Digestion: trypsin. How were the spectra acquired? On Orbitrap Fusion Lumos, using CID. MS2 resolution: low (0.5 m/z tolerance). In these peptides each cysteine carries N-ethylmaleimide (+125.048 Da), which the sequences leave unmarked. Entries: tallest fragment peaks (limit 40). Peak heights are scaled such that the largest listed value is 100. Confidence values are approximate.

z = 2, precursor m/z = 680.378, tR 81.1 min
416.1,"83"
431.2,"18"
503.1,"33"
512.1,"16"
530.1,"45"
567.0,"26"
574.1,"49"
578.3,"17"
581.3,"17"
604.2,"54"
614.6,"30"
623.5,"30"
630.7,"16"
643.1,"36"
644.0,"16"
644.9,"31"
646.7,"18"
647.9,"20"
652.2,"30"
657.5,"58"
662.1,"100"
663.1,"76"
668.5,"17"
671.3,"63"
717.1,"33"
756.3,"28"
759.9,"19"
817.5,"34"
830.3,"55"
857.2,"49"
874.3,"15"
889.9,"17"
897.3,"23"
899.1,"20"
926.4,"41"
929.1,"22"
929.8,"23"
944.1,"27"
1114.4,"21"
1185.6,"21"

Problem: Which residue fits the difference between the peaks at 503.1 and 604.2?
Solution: The residue mass of threonine (T) is 101.0, which matches the gap of 101.1.

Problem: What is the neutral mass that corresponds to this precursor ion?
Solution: Neutral mass: 1358.741 Da; formula: (m/z − 1.00728) × 2.

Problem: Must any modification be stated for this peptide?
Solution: No.

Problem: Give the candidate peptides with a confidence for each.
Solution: DSDIVIITSGIAR
Est. probability: 0.99

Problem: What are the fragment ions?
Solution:
ion	m/z
y4+	416.1
y5+	503.1
y6+	604.2
y7+	717.1
y8+	830.3
b4+	431.2
b5+	530.1
b6+	643.1
b7+	756.3
b8+	857.2
b9+	944.1
b11+	1114.4
b12+	1185.6
b5-H2O+	512.1
b9-H2O+	926.4
prec-H2O++	671.3
b6+ iso1	644.0

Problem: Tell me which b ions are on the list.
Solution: b4, b5, b6, b7, b8, b9, b11 and b12.

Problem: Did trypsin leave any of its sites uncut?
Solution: No missed sites.

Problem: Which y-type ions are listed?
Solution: y4, y5, y6, y7 and y8.